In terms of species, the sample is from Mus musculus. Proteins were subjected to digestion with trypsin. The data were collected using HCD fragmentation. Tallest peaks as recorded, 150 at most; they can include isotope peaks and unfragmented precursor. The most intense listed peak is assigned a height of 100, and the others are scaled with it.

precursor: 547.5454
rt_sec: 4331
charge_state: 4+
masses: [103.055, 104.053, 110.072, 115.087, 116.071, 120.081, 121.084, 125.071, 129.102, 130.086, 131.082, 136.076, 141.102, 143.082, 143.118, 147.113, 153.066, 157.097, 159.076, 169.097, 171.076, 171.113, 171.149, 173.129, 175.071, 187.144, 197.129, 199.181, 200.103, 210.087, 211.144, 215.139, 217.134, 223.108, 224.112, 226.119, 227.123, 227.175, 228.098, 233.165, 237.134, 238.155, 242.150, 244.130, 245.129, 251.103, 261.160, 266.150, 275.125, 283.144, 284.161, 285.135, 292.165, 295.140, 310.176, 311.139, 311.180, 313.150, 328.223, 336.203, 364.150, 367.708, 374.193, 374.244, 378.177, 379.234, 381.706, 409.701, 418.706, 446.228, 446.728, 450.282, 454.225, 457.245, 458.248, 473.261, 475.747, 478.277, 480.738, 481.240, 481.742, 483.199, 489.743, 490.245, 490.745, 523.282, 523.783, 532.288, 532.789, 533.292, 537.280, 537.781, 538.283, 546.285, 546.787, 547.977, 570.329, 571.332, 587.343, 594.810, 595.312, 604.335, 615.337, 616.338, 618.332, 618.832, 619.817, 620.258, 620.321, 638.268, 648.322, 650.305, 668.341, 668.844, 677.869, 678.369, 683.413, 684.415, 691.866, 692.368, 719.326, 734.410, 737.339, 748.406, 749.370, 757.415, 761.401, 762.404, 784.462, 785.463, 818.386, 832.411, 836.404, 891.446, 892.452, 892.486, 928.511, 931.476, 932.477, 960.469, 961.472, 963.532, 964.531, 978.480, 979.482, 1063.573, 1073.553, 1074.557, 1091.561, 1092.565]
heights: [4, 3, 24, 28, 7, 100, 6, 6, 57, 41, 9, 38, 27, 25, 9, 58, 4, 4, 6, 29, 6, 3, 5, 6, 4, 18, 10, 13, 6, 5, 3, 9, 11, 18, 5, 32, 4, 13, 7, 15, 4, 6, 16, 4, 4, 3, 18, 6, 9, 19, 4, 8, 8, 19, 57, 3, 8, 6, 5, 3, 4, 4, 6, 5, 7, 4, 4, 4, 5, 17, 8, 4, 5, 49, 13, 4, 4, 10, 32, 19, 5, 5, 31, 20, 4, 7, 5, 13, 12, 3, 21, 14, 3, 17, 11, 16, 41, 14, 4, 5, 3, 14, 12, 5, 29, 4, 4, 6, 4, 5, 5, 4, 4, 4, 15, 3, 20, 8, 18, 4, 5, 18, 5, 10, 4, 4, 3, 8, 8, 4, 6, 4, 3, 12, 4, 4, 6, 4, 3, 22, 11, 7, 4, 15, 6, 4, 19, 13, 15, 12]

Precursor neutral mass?
2186.152 Da, i.e. (m/z − 1.00728) × 4.

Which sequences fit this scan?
{"AAVVHHFESLPAGSTLIFYK": "near certain, 99%"}

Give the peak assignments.
120.081: Imm-F, 147.113: y1+, 129.102: y1-H2O+, 310.176: y2+, 457.245: y3+, 130.086: y1-NH3+, 570.329: y4+, 136.076: Imm-Y, 226.119: PAG internal, 480.738: b9-H2O++, 489.743: b9++, 169.097: PA internal, 115.087: a2+, 141.102: PA-CO internal, 143.082: b2+, 110.072: Imm-H, 960.469: b9-H2O+, 537.280: b10-H2O++, 490.245: b9++ isotope, 683.413: y5+, 481.240: b9-H2O++ isotope, 1073.553: b10-H2O+, 283.144: FY-CO internal, 734.410: a7+, 187.144: TL-CO internal, 261.160: IF internal, 446.228: b8++, 242.150: b3+, 1091.561: b10+, 233.165: IF-CO internal, 978.480: b9+, 537.781: b10-H2O++ isotope, 571.332: y4+ isotope, 1074.557: b10-H2O+ isotope, 227.175: LI internal, 458.248: y3+ isotope, 199.181: LI-CO internal, 1092.565: b10+ isotope, 615.337: b6+, 891.446: b8+, 961.472: b9-H2O+ isotope, 197.129: TL-H2O internal, 478.277: b5+, 143.118: AV-CO internal, 275.125: HH internal, 215.139: TL internal, 684.415: y5+ isotope, 311.180: y2+ isotope, 762.404: b7+, 784.462: y6+, 292.165: y2-H2O+, 285.135: HF internal, 446.728: b8++ isotope, 979.482: b9+ isotope, 374.193: VHH internal, 928.511: y8+, 125.071: b2-H2O+, 313.150: PAGS internal, 121.084: Imm-F isotope, 616.338: b6+ isotope, 374.244: LIF internal, 481.742: b9-H2O++ 2nd isotope, 328.223: TLI internal, 594.810: b11++, 587.343: a6+, 1063.573: a10+, 892.452: b8+ isotope, 450.282: a5+, 237.134: VH internal, 227.123: PAG internal isotope, 473.261: VVHH internal, 364.150: FES internal, 381.706: b7++, 490.745: b9++ 2nd isotope, 785.463: y6+ isotope, 211.144: LP internal, 311.139: FY internal, 538.283: b10-H2O++ 2nd isotope, 336.203: VVH internal, 171.113: AV internal, 595.312: b11++ isotope

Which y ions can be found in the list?
y1, y2, y3, y4, y5, y6 and y8.

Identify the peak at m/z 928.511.
The signal at m/z 928.511 is annotated y8+: the last 8 residues (GSTLIFYK), charge 1+.

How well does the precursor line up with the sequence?
Using the theoretical m/z of 547.5454, one obtains an error of 0.0 ppm.